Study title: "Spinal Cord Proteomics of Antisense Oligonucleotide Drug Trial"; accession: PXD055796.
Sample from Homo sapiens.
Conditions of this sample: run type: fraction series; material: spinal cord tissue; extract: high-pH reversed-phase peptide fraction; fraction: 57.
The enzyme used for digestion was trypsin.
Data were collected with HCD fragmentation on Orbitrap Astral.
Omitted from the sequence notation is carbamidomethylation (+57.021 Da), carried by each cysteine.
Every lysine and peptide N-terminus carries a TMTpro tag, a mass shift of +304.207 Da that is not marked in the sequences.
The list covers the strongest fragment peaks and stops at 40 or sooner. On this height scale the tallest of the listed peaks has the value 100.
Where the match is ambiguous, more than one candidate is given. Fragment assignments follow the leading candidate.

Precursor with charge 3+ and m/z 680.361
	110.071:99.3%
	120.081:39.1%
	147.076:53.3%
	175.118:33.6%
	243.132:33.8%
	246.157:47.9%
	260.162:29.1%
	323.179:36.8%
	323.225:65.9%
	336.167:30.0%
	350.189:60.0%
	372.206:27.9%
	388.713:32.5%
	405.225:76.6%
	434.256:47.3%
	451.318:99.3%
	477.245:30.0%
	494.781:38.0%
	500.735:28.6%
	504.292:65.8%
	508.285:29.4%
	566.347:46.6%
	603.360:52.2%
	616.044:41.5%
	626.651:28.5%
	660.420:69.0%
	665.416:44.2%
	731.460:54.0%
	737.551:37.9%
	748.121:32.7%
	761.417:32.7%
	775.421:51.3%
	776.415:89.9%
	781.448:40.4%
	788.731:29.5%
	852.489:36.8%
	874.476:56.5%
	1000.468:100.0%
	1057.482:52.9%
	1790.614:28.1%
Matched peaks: 175.118 = y1 +R, 246.157 = y2 +A, 1000.468 = y10, 500.735 = y10 2+, 1057.482 = y11 +G, 660.420 = b3 +LLE, 731.460 = b4 +A, 477.245 = int PGPGPA
Peptide matches:
* LLEAPGPGPAAAEAEDAR (0.90)
Mods: only the fixed ones
Chemical formula: C82[13C]7H144N22[15N]2O30
Calculated monoisotopic mass: 2038.0656 Da
Share of listed intensity explained: 22%
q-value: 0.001
Order not shown by the fragments: L1-E3, P5-P7, P9-D16